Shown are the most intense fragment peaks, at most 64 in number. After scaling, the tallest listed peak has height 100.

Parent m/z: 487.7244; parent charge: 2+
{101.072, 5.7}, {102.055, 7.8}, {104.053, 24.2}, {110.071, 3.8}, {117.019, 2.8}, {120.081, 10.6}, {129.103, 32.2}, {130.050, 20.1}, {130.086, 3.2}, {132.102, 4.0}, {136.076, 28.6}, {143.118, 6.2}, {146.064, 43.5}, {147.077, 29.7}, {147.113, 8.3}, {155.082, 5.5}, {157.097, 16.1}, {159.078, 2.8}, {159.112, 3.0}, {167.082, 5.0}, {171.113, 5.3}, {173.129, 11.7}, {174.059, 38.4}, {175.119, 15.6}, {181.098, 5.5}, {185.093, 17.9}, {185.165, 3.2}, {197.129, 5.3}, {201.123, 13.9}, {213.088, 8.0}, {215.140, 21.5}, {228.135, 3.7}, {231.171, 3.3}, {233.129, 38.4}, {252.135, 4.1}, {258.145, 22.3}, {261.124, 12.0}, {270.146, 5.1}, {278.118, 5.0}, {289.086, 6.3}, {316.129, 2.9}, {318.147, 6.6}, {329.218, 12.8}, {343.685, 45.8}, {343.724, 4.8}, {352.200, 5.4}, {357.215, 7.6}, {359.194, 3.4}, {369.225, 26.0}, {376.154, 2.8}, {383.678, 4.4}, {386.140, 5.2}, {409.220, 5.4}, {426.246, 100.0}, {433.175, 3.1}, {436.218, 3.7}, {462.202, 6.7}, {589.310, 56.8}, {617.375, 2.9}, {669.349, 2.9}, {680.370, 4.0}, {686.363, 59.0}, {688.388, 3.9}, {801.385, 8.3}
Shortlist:
- (+42.01)-MDPYGPPR (prob. 99%)
Modifications: acetylation on the N-terminus
Calculated mass: 973.4328 Da
Precursor error: +1.5 ppm
Explained intensity: 63%
Bond coverage: 6 of 7
Species: Marchantia polymorpha
Observed mass: 973.434 Da
Stretches of unproven order: none
Interpreted peaks:
- imm. M, 104.053
- imm. Y, 136.076
- a1, 146.064
- internal GP, 155.082
- b1, 174.059
- y1, 175.119
- internal DP-CO, 185.093
- internal DP, 213.088
- internal PY-CO, 233.129
- internal GPP, 252.135
- internal PY, 261.124
- b2, 289.086
- internal PYG, 318.147
- y6++, 343.685
- y3-NH3, 352.200
- y3, 369.225
- internal DPY, 376.154
- b3, 386.140
- y4-NH3, 409.220
- y4, 426.246
- internal DPYG, 433.175
- y5, 589.310
- y6, 686.363
- y7, 801.385

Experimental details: Sample source (organism): Marchantia polymorpha. Cleaved with trypsin. The instrument in this experiment was Q Exactive; ions were fragmented by HCD.